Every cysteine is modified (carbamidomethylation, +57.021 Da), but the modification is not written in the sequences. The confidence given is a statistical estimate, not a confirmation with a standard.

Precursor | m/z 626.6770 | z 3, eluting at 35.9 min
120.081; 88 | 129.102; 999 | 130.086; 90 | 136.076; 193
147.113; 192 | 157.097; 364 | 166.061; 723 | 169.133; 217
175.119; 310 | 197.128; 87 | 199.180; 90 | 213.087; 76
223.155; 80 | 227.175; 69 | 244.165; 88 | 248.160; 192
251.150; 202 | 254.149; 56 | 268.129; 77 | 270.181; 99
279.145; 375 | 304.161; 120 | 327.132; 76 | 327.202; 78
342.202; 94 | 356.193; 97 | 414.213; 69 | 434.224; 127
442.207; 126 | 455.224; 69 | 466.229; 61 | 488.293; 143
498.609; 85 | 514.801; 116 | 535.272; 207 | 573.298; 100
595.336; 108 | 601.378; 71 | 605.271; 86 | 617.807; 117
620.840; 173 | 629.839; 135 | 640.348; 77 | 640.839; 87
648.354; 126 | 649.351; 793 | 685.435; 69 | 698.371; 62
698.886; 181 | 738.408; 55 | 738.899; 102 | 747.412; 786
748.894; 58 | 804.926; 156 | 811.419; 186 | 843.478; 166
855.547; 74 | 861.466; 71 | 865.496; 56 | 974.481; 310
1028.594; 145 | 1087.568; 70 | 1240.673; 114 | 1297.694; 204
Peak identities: 175.119 -> y1 +R, 488.293 -> y4 +GQK, 601.378 -> y5 +L, 843.478 -> y7 +NQ, 1028.594 -> y9 +GK, 514.801 -> y9(2+), 1240.673 -> y11 +PD, 620.840 -> y11(2+), 1297.694 -> y12 +G, 649.351 -> y12(2+), 698.886 -> y13(2+) +V, 747.412 -> y14(2+) +P, 498.609 -> y14(3+), 804.926 -> y15(2+) +D, 861.466 -> y16(2+) +L, 157.097 -> b1 +(+43.01)-I, 270.181 -> b2 +L, 640.348 -> y12-H2O(2+), 640.839 -> y12-NH3(2+), 738.408 -> y14-H2O(2+), 738.899 -> y14-NH3(2+), 129.102 -> a1, 169.133 -> int. PV-CO, 197.128 -> int. PV, 213.087 -> int. DP, 254.149 -> int. PVG, 327.132 -> int. GPDG, 356.193 -> int. NQL, 466.229 -> int. PVGPD
Proposed peptide: (+43.01)-ILDPVGPDGKNQLGQKR (almost certain, 99%)
Chemical formula: C80H136N26O26; Intensity explained: 55%; Protein: Major vault protein (MVP, Q14764); Protein's organism: Homo sapiens; Order taken from the database: P7-D8, G9-K10, N11-Q12, G14-K16

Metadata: The origin of the sample is Homo sapiens. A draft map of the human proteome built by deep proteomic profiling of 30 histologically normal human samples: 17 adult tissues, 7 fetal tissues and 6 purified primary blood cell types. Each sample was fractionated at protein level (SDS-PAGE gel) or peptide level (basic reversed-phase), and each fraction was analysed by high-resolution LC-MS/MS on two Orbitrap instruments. Recorded for this sample: clinical group: histologically normal; time: adult; material: natural killer cells; extract: basic reversed-phase peptide fractionation; method: basic reversed-phase fractionation, LTQ Orbitrap Elite; fraction: 10. Spectra were acquired by HCD fragmentation.